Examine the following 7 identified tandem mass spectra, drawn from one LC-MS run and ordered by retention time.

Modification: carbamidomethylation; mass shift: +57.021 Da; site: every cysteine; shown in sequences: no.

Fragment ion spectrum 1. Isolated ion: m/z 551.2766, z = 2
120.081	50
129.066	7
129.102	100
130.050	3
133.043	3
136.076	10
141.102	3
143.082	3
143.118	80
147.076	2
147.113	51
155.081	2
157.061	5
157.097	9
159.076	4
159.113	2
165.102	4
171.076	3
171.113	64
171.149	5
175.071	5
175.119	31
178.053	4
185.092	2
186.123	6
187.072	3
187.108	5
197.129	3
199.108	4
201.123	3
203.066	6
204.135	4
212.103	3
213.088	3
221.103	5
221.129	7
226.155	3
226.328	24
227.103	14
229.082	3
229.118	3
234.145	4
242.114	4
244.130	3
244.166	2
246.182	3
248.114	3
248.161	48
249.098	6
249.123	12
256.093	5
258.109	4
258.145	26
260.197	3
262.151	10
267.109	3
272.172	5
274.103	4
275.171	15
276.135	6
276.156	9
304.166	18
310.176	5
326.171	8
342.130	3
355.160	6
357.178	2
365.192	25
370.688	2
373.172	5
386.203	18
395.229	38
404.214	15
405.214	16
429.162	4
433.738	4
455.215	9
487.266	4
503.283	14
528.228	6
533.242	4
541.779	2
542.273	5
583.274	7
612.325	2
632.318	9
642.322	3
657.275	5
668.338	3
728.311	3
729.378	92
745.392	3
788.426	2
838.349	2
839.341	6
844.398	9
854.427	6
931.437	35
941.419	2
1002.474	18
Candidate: VASDPEVEQK - near certain
Precursor mass error: +3.3 ppm
Residues whose order the peaks leave open: P5-E6
Ions assigned: 129.102 [y1-H2O], 143.118 [a2], 147.113 [y1], 159.076 [int AS], 171.113 [b2], 175.071 [int SD-CO], 185.092 [int DP-CO], 199.108 [int PE-CO], 201.123 [int EV-CO], 203.066 [int SD], 213.088 [int DP], 227.103 [int PE], 229.118 [int EV], 256.093 [int ASD-H2O], 258.109 [int EQ], 258.145 [b3], 274.103 [int ASD], 275.171 [y2], 326.171 [int PEV], 342.130 [int DPE], 355.160 [b4-H2O], 357.178 [int VEQ], 365.192 [y6^2], 373.172 [b4], 386.203 [y3-H2O], 404.214 [y3], 429.162 [int SDPE], 455.215 [int PEVE], 503.283 [y4], 542.273 [parent-H2O^2], 583.274 [int PEVEQ], 729.378 [y6], 844.398 [y7], 931.437 [y8], 1002.474 [y9]

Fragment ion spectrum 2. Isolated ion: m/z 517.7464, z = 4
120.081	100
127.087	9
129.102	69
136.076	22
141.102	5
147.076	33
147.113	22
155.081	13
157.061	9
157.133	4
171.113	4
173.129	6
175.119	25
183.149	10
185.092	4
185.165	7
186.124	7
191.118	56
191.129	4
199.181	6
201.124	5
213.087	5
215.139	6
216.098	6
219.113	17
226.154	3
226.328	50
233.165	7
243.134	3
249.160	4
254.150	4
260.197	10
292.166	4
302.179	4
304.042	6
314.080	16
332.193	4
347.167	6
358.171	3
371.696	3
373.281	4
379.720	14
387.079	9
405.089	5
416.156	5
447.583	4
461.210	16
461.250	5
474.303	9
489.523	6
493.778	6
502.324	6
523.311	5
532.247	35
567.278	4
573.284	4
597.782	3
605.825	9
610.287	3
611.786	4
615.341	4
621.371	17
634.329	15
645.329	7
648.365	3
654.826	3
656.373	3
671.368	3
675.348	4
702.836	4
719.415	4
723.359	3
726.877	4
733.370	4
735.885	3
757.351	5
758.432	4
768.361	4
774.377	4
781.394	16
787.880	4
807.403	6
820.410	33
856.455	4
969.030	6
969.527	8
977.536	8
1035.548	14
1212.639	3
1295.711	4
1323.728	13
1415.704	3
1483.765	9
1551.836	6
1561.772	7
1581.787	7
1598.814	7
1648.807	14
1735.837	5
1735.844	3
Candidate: SNGPENWHKEFPIANGDR - very likely
Precursor mass error: +0.3 ppm
From protein: Carbonic anhydrase 2 (Ca2, P27139)
Position in protein: 10-27
Residues whose order the peaks leave open: S1-F11, G16-D17
Ions assigned: 120.081 [imm(F)], 175.119 [y1], 347.167 [y3], 371.696 [y7^2], 461.210 [y4], 532.247 [y5], 645.329 [y6]

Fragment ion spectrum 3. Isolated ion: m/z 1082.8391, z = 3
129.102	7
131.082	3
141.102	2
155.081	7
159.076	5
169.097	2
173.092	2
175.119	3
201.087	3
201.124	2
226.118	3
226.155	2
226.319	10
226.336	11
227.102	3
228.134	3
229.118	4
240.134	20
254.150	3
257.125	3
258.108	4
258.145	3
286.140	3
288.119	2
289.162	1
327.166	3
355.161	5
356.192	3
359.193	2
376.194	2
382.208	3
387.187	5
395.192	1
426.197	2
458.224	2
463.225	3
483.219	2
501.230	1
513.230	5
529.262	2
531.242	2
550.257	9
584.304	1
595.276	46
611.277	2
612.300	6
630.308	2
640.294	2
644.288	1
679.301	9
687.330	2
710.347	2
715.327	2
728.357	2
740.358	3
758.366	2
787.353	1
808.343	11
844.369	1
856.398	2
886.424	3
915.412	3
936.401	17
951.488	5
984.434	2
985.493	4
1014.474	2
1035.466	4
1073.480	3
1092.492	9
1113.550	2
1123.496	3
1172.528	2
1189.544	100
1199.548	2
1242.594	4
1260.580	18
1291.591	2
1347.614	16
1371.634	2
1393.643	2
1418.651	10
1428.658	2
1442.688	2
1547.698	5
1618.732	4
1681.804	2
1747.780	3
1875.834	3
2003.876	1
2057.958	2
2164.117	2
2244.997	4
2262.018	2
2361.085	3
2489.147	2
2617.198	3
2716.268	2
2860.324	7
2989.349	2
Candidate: GTVEGSVQQVQEEKEAEASAPGVQEESSSNR - near certain
Precursor mass error: +1.1 ppm
From protein: PHD finger protein 24 (Phf24, A0A8I6GMB9)
Position in protein: 46-76
Residues whose order the peaks leave open: G1-T2, G5-S6
Ions assigned: 131.082 [a2], 141.102 [int AP-CO], 155.081 [int PG], 159.076 [b2], 169.097 [int AP], 173.092 [int EA-CO], 175.119 [y1], 201.087 [int EA], 201.124 [int TV], 226.118 [int APG], 228.134 [int VQ], 229.118 [int VE], 240.134 [b3-H2O], 254.150 [int PGV], 257.125 [int QQ], 258.108 [int QE], 258.145 [b3], 286.140 [int VEG], 288.119 [int EAS], 289.162 [y2], 327.166 [int ASAP], 356.192 [int VQQ], 359.193 [a4], 376.194 [y3], 382.208 [int PGVQ], 387.187 [b4], 426.197 [b5-H2O], 458.224 [int EKEA], 463.225 [y4], 513.230 [b6-H2O], 531.242 [b6], 550.257 [y5], 595.276 [y11^2], 612.300 [b7-H2O], 630.308 [b7], 640.294 [int PGVQEE], 679.301 [y6], 740.358 [b8-H2O], 758.366 [b8], 808.343 [y7], 886.424 [b9], 936.401 [y8], 985.493 [b10], 1035.466 [y9], 1092.492 [y10], 1113.550 [b11], 1172.528 [y11-NH3], 1189.544 [y11], 1242.594 [b12], 1260.580 [y12], 1347.614 [y13], 1371.634 [b13], 1393.643 [y26-NH3^2], 1418.651 [y14], 1547.698 [y15], 1618.732 [y16], 1681.804 [b16-H2O], 1747.780 [y17], 2057.958 [b20], 2244.997 [y21-NH3], 2262.018 [y21], 2361.085 [y22], 2489.147 [y23], 2617.198 [y24], 2716.268 [y25], 2860.324 [y27], 2989.349 [y28]

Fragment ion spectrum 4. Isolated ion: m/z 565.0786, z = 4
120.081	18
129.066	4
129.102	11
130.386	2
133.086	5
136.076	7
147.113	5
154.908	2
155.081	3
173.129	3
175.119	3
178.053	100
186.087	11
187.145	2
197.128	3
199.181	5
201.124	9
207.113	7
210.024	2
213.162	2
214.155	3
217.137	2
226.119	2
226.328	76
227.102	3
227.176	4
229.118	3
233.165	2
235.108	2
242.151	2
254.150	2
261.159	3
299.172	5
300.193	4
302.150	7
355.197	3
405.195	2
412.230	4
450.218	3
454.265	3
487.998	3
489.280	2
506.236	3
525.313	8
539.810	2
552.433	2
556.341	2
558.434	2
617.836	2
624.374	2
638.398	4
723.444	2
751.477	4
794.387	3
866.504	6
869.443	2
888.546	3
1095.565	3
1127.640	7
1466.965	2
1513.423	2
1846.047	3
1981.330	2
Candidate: GQILPEKVAVVEQDLIIHQK - very likely
Precursor mass error: +0.5 ppm
Residues whose order the peaks leave open: G1-Q2, L4-Q13, H18-Q19
Ions assigned: 129.102 [y1-H2O], 147.113 [y1], 186.087 [b2], 299.172 [b3], 412.230 [y3], 489.280 [y8-NH3^2], 525.313 [y4], 638.398 [y5], 751.477 [y6], 866.504 [y7], 1846.047 [b17]

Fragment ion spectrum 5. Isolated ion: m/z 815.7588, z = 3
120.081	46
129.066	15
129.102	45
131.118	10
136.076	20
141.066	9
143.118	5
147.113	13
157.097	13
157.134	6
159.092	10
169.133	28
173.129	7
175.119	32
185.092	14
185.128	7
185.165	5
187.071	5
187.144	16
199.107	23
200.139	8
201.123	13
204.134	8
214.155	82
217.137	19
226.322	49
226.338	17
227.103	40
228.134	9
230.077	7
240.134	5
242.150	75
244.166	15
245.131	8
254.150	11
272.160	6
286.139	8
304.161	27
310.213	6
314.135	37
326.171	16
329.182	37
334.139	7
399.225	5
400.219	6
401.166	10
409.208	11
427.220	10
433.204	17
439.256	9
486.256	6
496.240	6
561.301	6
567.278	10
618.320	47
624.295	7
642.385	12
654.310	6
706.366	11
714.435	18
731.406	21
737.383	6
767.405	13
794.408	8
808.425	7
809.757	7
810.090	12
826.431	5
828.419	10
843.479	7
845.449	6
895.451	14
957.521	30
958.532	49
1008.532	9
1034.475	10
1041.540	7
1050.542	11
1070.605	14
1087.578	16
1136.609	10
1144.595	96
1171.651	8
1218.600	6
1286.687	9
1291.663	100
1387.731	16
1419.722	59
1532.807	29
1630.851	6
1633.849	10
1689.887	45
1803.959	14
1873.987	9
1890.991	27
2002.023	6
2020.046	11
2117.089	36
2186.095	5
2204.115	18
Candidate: QLSPESLGTLQFGELNLGKEER - near certain
Precursor mass error: -0.1 ppm
Residues whose order the peaks leave open: Q1-L2, L7-G8
Ions assigned: 120.081 [imm(F)], 157.097 [int SP-CO], 173.129 [int LS-CO], 175.119 [y1], 185.092 [int SP], 187.071 [int GE], 199.107 [int PE-CO], 200.139 [int LN-CO], 201.123 [int LS], 214.155 [a2], 227.103 [int PE], 228.134 [int LN], 242.150 [b2], 254.150 [int LGT-H2O], 272.160 [int LGT], 304.161 [y2], 314.135 [int SPE], 329.182 [b3], 334.139 [int FGE], 400.219 [int GTLQ], 401.166 [int SPES], 409.208 [b4-NH3], 427.220 [int LSPE], 433.204 [y3], 561.301 [y4], 618.320 [y5], 624.295 [b6-H2O], 706.366 [y19^3], 731.406 [y6], 737.383 [b7-H2O], 794.408 [b8-H2O], 808.425 [y14-H2O^2], 809.757 [parent-H2O^3], 810.090 [parent-NH3^3], 828.419 [y7-NH3], 845.449 [y7], 895.451 [b9-H2O], 958.532 [y8], 1008.532 [b10-H2O], 1050.542 [y19-NH3^2], 1087.578 [y9], 1144.595 [y10], 1291.663 [y11], 1419.722 [y12], 1532.807 [y13], 1633.849 [y14], 1803.959 [y16], 1890.991 [y17], 2002.023 [y18-H2O], 2020.046 [y18], 2117.089 [y19], 2186.095 [y20-H2O], 2204.115 [y20]

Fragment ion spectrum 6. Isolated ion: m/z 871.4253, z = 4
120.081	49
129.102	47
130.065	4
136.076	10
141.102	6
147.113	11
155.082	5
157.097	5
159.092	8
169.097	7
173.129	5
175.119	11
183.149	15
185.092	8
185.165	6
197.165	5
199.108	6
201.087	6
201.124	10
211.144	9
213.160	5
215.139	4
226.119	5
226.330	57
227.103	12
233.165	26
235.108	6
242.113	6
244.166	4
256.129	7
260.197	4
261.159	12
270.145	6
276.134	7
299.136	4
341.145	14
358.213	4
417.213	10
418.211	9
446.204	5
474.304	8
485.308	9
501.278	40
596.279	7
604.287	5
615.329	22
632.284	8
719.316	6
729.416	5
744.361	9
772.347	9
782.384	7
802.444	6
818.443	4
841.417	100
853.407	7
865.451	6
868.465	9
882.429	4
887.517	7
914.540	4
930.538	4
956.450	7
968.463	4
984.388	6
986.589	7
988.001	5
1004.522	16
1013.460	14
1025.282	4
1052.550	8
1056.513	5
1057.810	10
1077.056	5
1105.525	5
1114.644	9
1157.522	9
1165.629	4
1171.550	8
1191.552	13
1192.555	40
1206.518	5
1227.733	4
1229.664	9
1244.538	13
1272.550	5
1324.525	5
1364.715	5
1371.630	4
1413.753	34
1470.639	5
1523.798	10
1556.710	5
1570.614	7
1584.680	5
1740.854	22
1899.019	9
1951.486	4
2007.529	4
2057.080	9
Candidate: FILDGWHEMDPENPLFQPSPSMNNLVAQKK - very likely
Precursor mass error: -2.2 ppm
Residues whose order the peaks leave open: F1-I2, L3-D10, P11-E12, P14-Q17, P18-S19, P20-M22, N23-V26, A27-K29
Ions assigned: 120.081 [imm(F)], 129.102 [y1-H2O], 147.113 [y1], 159.092 [imm(W)], 233.165 [a2], 261.159 [b2], 341.145 [int PEN], 358.213 [int PLF], 474.304 [y4], 914.540 [y8], 1229.664 [y11], 1244.538 [b10], 1413.753 [y13], 1470.639 [b12], 1523.798 [y14-H2O], 1584.680 [b13], 1899.019 [y17]

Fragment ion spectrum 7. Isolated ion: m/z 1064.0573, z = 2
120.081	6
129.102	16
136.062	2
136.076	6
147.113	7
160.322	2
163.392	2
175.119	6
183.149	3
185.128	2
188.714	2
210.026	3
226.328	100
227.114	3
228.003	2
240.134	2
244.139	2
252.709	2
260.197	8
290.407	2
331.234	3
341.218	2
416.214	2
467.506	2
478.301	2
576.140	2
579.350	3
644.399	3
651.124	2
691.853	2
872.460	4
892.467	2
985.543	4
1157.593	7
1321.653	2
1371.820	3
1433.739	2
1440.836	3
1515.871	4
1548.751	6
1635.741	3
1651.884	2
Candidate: SRPLEFAAIGDYLDTFALK - near certain
Precursor mass error: -2.2 ppm
From protein: Sorting nexin-30 (Snx30, A0A0G2JUF2)
Position in protein: 237-255
Residues whose order the peaks leave open: S1-R2, P3-A8, G10-D11, Y12-L13
Ions assigned: 120.081 [imm(F)], 129.102 [y1-H2O], 136.076 [imm(Y)], 147.113 [y1], 227.114 [b2-NH3], 244.139 [b2], 260.197 [y2], 331.234 [y3], 478.301 [y4], 579.350 [y5], 872.460 [b8], 985.543 [b9], 1157.593 [b11], 1433.739 [b13], 1548.751 [b14]

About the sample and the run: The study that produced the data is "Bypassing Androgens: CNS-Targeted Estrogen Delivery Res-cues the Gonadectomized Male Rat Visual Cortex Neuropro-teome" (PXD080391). Sample from Rattus norvegicus. The protease used was trypsin. Measurements were performed with Orbitrap Exploris 480 as the instrument.